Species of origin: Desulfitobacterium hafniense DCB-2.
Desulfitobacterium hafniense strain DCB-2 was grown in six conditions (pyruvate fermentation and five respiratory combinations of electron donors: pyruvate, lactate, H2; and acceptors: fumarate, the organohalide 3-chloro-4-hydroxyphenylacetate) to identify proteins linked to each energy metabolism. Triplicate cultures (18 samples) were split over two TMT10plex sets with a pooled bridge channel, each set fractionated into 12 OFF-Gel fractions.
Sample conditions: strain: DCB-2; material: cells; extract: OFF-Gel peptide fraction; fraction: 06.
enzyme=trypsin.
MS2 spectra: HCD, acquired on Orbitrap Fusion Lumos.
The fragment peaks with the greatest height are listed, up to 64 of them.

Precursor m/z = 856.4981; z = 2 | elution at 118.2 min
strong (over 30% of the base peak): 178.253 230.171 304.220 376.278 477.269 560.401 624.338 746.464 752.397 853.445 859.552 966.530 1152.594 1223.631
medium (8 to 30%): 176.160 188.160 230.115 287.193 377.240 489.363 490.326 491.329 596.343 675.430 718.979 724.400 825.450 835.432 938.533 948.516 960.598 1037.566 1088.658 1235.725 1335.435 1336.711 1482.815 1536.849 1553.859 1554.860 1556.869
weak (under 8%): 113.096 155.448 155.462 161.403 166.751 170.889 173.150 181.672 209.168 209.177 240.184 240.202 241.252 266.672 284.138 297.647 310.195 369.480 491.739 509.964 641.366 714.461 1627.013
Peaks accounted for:
- int. QT, 230.115
- tag ion, 230.171
- b1, 287.193
- y1, 376.278
- b2, 477.269
- y2, 489.363
- y3, 560.401
- a3, 596.343
- b3, 624.338
- y4, 675.430
- a4, 724.400
- y5, 746.464
- b4, 752.397
- a5, 825.450
- b5-H2O, 835.432
- b5, 853.445
- y6, 859.552
- a6, 938.533
- b6-H2O, 948.516
- y7, 960.598
- b6, 966.530
- b7, 1037.566
- y8, 1088.658
- b8, 1152.594
- b9, 1223.631
- y9, 1235.725
- b10, 1336.711
Sequence: [TMT6plex]-GW[Trp->Kynurenin]FQTIADALK[TMT6plex]
Confidence in the match: high, 90%
Modified residues: a TMT 6/10/11-plex tag on the N-terminus, oxidation to kynurenine on W2 and a TMT 6/10/11-plex tag on K11
Calculated mass: 1710.9711 Da
Precursor error: +6.2 ppm
Explained intensity: 69%
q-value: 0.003
Source protein: NADH-quinone oxidoreductase subunit H (nuoH, Q24UB9)
Taxon: Desulfitobacterium hafniense
Precursor neutral mass: 1710.982 Da
Residues whose order the peaks leave open: none